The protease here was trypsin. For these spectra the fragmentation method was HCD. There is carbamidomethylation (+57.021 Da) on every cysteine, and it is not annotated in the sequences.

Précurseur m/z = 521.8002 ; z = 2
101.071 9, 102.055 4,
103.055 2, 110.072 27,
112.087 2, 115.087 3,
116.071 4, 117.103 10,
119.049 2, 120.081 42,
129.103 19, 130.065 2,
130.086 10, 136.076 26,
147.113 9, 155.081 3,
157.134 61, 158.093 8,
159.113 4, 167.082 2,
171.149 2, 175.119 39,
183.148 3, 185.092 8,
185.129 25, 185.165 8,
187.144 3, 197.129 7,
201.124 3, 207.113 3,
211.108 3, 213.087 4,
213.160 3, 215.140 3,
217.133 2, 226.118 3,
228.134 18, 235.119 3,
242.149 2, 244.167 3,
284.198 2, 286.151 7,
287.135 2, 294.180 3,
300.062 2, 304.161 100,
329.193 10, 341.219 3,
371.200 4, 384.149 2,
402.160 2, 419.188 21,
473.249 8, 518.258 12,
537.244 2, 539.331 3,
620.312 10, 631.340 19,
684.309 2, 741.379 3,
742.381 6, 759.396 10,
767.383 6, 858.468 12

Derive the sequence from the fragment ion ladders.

The precursor, m/z 521.8002 with charge state 2+, has neutral mass 1041.586 Da.

y series (read from the C-terminus; start 19.018, water plus a proton):
y1 175.119: +156.101 = R
y2 304.161: +129.042 = E
y3 419.188: +115.027 = possibly D
y4 518.258: +99.070 = V
y5 631.340: +113.082 = L/I
y6 759.396: +128.056 = Q
y7 858.468: +99.072 = V
Intact peptide (MH+) less the final y ion: 184.13 = possibly A + L/I (order not shown)

The b ladder begins at 1.007 (a proton) and is read from the N-terminus:
b2 185.129: +184.122 = possibly A + L/I (order not shown)
b3 284.198: +99.069 = V

Sequence with mass gaps: {184.122}VQLV{115.027}ER. Leu and Ile weigh the same, so both are written L.

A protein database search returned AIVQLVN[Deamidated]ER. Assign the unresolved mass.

184.122 Da is AI, whose residues add up to 184.121.
115.027 Da is N[Deamidated], whose residues add up to 115.027.
Calculated mass 1041.582 Da; observed 1041.586 Da.

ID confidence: 99%
Ions assigned: 101.07 -> imm Q; 102.06 -> imm E; 112.09 -> imm R-NH3; 157.13 -> a2; 158.09 -> y1-NH3; 175.12 -> y1; 185.13 -> b2; 185.17 -> int. IV-CO; 213.16 -> int. IV; 228.13 -> int. VQ; 242.15 -> int. QL; 284.20 -> b3; 286.15 -> y2-H2O; 287.14 -> y2-NH3; 304.16 -> y2; 341.22 -> int. IVQ; 371.20 -> y6-H2O++; 402.16 -> y3-NH3; 419.19 -> y3; 518.26 -> y4; 631.34 -> y5; 759.40 -> y6; 858.47 -> y7